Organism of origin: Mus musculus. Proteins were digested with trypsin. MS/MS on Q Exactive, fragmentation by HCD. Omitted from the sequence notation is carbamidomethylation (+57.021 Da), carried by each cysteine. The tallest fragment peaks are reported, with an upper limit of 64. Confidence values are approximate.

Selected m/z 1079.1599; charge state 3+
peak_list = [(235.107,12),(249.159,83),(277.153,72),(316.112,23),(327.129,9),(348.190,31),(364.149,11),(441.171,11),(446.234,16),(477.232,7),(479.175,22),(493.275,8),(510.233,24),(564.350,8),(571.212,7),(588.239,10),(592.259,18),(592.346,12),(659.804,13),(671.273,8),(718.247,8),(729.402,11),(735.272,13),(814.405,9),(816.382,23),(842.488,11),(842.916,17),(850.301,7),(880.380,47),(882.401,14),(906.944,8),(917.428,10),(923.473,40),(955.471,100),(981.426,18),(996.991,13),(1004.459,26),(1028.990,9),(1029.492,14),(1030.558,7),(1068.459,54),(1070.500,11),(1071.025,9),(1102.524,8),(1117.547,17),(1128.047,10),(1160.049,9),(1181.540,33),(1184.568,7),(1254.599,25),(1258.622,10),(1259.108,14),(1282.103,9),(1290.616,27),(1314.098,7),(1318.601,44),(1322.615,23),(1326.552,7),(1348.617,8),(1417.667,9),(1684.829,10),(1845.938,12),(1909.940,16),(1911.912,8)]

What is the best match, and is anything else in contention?
IYAEDPDNNFM[Oxidation]PGAGPLVHLSTPSADM[Oxidation]STR (high)

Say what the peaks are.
{"235.107": "internal-YA", "249.159": "a_2", "277.153": "b_2", "316.112": "internal-AED", "327.129": "internal-PDN", "348.190": "b_3", "364.149": "internal-YAE", "441.171": "internal-PDNN", "446.234": "y_4-CH4SO", "477.232": "b_4", "479.175": "internal-YAED", "493.275": "internal-PGAGPL", "510.233": "y_4", "588.239": "internal-PDNNF", "592.259": "b_5", "659.804": "y_12++", "735.272": "internal-PDNNFM[Oxidation]", "814.405": "y_15++", "816.382": "y_8-CH4SO", "842.916": "y_16++", "880.380": "y_8", "906.944": "y_18++", "917.428": "y_9-CH4SO", "923.473": "y_19-CH4SO++", "955.471": "y_19++", "981.426": "y_9", "996.991": "y_20-CH4SO++", "1004.459": "y_10-CH4SO", "1028.990": "y_20++", "1029.492": "y_20++ isotope", "1068.459": "y_10", "1102.524": "y_21++", "1117.547": "y_11-CH4SO", "1181.540": "y_11", "1254.599": "y_12-CH4SO", "1314.098": "y_25-NH3++", "1318.601": "y_12", "1322.615": "y_25++", "1417.667": "y_13", "1684.829": "y_16", "1845.938": "y_19-CH4SO", "1909.940": "y_19"}

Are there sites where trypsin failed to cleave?
Zero.